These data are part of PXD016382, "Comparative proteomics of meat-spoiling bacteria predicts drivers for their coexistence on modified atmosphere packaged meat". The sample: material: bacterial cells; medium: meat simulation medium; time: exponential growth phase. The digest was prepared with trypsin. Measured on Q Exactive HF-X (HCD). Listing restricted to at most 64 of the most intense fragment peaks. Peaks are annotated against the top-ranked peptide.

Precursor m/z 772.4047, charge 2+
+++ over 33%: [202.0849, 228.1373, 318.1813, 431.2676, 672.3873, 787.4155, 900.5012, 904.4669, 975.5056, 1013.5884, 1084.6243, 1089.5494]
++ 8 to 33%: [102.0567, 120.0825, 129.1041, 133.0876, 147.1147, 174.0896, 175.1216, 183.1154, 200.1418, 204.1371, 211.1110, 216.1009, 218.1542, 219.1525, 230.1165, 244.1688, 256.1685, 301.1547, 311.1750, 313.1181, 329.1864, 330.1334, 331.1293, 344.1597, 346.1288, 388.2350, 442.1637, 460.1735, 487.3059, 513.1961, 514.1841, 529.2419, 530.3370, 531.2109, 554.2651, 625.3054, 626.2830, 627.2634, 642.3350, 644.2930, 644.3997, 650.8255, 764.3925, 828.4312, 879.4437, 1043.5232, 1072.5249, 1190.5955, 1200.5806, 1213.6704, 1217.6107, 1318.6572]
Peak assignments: 175.12 (y1 +R) | 388.24 (y3 +NV) | 487.31 (y4 +V) | 672.39 (y6 +GQ) | 787.42 (y7 +D) | 900.50 (y8 +L) | 1013.59 (y9 +L) | 1084.62 (y10 +A) | 1213.67 (y11 +E) | 202.08 (b2 +NS) | 331.13 (b3 +E) | 460.17 (b4 +E) | 531.21 (b5 +A) | 644.29 (b6 +L) | 313.12 (b3-H2O) | 442.16 (b4-H2O) | 513.20 (b5-H2O) | 514.18 (b5-NH3) | 626.28 (b6-H2O) | 174.09 (a2) | 330.13 (EEA internal) | 346.13 (SEE internal) | 102.06 (E immonium)
Call: NSEEALLDGQVNVR (90%)
Modifications: none; Intensity explained: 44%; Bonds covered: 10 of 13; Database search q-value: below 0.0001
Likely interfering peptide: INTQNAMENVINGK [z=2] - 147.11 (y1) | 204.14 (y2) | 228.14 (b2) | 318.18 (y3) | 329.19 (b3) | 431.27 (y4) | 530.34 (y5) | 904.47 (y8) | 975.51 (y9) | 1089.55 (y10) | 1217.61 (y11) | 1318.66 (y12)